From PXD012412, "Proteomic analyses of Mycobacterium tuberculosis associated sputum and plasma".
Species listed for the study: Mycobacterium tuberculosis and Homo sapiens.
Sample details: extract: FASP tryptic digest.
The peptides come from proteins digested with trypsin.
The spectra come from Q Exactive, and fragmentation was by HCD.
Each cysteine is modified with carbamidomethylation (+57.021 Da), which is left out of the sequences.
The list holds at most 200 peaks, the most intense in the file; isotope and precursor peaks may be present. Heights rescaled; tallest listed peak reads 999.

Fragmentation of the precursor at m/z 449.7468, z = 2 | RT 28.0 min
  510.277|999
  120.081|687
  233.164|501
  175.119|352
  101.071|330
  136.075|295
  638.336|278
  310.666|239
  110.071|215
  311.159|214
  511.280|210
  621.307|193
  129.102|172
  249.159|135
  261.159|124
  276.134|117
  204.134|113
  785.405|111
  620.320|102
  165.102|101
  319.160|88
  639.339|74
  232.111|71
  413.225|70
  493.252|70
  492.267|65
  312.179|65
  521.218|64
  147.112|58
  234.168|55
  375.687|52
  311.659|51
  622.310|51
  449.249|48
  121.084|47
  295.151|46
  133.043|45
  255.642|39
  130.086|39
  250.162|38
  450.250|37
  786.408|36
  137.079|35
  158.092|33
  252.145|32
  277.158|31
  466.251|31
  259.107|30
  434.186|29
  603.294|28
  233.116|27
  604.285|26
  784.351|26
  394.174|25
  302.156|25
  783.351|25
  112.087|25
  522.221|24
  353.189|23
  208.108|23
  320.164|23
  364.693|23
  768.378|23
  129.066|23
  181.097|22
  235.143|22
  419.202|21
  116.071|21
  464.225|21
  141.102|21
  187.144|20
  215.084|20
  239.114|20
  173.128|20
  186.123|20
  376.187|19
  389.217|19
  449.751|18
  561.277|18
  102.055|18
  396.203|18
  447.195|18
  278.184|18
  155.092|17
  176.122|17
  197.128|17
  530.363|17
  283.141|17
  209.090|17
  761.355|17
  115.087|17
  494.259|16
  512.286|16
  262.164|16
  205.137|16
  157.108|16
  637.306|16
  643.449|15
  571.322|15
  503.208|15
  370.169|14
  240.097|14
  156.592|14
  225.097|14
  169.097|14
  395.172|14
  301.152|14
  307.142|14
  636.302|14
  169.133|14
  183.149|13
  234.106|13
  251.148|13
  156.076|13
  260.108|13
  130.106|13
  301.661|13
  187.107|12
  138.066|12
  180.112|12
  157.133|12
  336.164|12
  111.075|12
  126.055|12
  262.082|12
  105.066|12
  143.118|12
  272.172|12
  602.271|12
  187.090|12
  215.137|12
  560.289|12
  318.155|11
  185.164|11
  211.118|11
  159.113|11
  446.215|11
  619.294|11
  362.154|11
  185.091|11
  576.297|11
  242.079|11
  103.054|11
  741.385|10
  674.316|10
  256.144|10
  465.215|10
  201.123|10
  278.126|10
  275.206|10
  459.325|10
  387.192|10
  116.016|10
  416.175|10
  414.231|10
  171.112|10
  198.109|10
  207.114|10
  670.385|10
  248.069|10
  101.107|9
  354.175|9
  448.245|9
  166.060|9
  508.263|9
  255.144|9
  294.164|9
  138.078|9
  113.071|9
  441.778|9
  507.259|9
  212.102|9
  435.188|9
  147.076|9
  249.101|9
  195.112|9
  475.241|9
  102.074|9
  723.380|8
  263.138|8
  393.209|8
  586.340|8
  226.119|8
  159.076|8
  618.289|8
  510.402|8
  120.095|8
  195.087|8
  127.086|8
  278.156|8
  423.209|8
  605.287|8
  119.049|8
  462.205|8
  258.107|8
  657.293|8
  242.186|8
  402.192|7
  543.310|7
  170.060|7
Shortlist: {"LFQPTHR": "very strong, 99%"}
Monoisotopic mass: 897.4821 Da
Mass error: -3.4 ppm
Intensity explained: 64%
Cleavages seen: 6 of 6
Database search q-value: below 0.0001
Source protein: Lactoperoxidase (LPO, P22079)
Location: 538-544
Observed mass: 897.479 Da
Peaks accounted for: 510.28: y4 | 120.08: immonium F | 233.16: a2 | 175.12: y1 | 101.07: immonium Q | 638.34: y5 | 310.67: y5-18^2 | 110.07: immonium H | 311.16: y5-17^2 | 511.28: y4 isotope | 621.31: y5-17 | 261.16: b2 | 276.13: int FQ | 785.41: y6 | 620.32: y5-18 | 639.34: y5 isotope | 413.23: y3 | 493.25: y4-17 | 492.27: y4-18 | 312.18: y2 | 234.17: a2 isotope | 311.66: y5-17^2 isotope | 622.31: y5-17 isotope | 121.08: immonium F isotope | 295.15: y2-17 | 255.64: y4^2 | 786.41: y6 isotope | 158.09: y1-17 | 112.09: immonium R-17 | 768.38: y6-17 | 464.23: int QPTH | 239.11: int TH | 389.22: b3 | 449.75: precursor^2 | 396.20: y3-17 | 176.12: y1 isotope | 494.26: y4-17 isotope | 512.29: y4 2nd isotope | 262.16: b2 isotope | 157.11: y1-18 | 336.16: int PTH | 111.08: immonium H isotope | 318.16: int PTH-18 | 211.12: int TH-28 | 256.14: y4^2 isotope | 414.23: y3 isotope | 354.18: b6-17^2 | 294.16: y2-18 | 102.07: immonium Q isotope | 393.21: y6^2 | 226.12: int QP
Apparently also in the isolation window: IYVSDDGK (2+), giving 147.11: y1 | 204.13: y2 | 319.16: y3 | 434.19: y4 | 521.22: y5 | 783.35: y7